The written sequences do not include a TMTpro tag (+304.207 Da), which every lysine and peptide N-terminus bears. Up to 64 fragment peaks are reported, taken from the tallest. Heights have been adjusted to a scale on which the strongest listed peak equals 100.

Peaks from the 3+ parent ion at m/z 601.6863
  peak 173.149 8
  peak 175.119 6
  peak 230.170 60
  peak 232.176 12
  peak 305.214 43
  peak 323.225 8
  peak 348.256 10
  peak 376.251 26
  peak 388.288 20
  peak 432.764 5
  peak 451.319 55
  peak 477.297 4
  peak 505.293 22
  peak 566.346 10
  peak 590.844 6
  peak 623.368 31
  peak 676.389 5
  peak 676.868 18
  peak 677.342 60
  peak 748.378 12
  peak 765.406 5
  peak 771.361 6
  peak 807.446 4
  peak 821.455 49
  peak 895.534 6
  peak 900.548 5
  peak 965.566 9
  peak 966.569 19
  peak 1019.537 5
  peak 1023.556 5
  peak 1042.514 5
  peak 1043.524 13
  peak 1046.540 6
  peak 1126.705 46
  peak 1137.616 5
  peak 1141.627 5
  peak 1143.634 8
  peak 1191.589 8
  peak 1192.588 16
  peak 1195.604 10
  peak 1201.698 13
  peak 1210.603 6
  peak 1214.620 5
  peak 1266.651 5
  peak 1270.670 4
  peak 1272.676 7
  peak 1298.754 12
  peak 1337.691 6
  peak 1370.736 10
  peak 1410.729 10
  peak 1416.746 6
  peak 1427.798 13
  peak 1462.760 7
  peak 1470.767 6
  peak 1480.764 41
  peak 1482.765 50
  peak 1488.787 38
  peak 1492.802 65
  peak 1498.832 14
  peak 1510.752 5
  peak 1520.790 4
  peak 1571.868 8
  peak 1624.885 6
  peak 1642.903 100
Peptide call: AEGDAKGDK, secure, 99%
PTMs: only the fixed ones | Explained intensity: 34% | Bond coverage: 7 of 8 | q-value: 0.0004 | Taxon: Mus musculus | Neutral mass: 1802.037 Da | Order not shown by the fragments: G3-D4
Peak annotations:
  peak 173.149 8 ?
  peak 175.119 6 ?
  peak 230.170 60 ?
  peak 232.176 12 ?
  peak 305.214 43 tag ion
  peak 323.225 8 ?
  peak 348.256 10 a1
  peak 376.251 26 b1
  peak 388.288 20 ?
  peak 432.764 5 ?
  peak 451.319 55 y1
  peak 477.297 4 a2
  peak 505.293 22 b2
  peak 566.346 10 y2
  peak 590.844 6 b6++
  peak 623.368 31 y3
  peak 676.389 5 internal-GDAK
  peak 676.868 18 b8++
  peak 677.342 60 b4
  peak 748.378 12 b5
  peak 765.406 5 ?
  peak 771.361 6 ?
  peak 807.446 4 ?
  peak 821.455 49 ?
  peak 895.534 6 ?
  peak 900.548 5 ?
  peak 965.566 9 ?
  peak 966.569 19 ?
  peak 1019.537 5 ?
  peak 1023.556 5 ?
  peak 1042.514 5 ?
  peak 1043.524 13 ?
  peak 1046.540 6 ?
  peak 1126.705 46 y5
  peak 1137.616 5 ?
  peak 1141.627 5 ?
  peak 1143.634 8 ?
  peak 1191.589 8 ?
  peak 1192.588 16 ?
  peak 1195.604 10 ?
  peak 1201.698 13 ?
  peak 1210.603 6 ?
  peak 1214.620 5 ?
  peak 1266.651 5 ?
  peak 1270.670 4 ?
  peak 1272.676 7 ?
  peak 1298.754 12 y7
  peak 1337.691 6 ?
  peak 1370.736 10 ?
  peak 1410.729 10 ?
  peak 1416.746 6 ?
  peak 1427.798 13 y8
  peak 1462.760 7 ?
  peak 1470.767 6 ?
  peak 1480.764 41 ?
  peak 1482.765 50 ?
  peak 1488.787 38 ?
  peak 1492.802 65 ?
  peak 1498.832 14 ?
  peak 1510.752 5 ?
  peak 1520.790 4 ?
  peak 1571.868 8 ?
  peak 1624.885 6 ?
  peak 1642.903 100 ?

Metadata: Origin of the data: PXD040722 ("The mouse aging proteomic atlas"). Sample organism: Mus musculus. Recorded for this sample: strain: C57BL/6J; genotype: wild type; mixed in run: ages 6, 15, 24 and 30 months. The peptides result from digestion with trypsin. Recorded on Orbitrap Fusion Lumos.